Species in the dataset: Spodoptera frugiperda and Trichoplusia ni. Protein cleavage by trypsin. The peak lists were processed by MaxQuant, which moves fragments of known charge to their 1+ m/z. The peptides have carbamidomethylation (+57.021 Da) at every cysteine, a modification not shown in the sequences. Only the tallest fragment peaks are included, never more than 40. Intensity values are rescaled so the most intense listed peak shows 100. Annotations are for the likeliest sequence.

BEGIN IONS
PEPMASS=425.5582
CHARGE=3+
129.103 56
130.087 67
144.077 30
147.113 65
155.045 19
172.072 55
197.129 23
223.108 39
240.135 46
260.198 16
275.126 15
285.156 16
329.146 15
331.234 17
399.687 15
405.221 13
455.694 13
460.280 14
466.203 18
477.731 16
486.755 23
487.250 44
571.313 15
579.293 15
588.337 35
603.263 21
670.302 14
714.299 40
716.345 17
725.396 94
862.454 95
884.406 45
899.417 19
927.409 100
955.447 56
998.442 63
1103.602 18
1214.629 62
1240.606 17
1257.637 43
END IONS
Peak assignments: y1-18 = 129.10; y1-17 = 130.09; a1 = 144.08; y1 = 147.11; b1 = 172.07; y2 = 260.20; HH internal = 275.13; b2 = 285.16; QEA internal = 329.15; y3 = 331.23; b6-17(2+) = 399.69; y4 = 460.28; HQEA internal = 466.20; y8-18(2+) = 486.76; y8-17(2+) = 487.25; y5-17 = 571.31; y5 = 588.34; b5-17 = 670.30; y6 = 725.40; y7 = 862.45; b7-17 = 927.41; b8-17 = 998.44; y9 = 1103.60
Peptide call: (carb)-QIQHHQEAIK
Confidence in the match: fairly high
PTMs: carbamylation on the N-terminus | Precursor mass error: +0.0 ppm | Share of listed intensity explained: 64% | Source protein: Regulatory protein zeste (LOC113496584, A0A7E5VTL3) | Species: Trichoplusia ni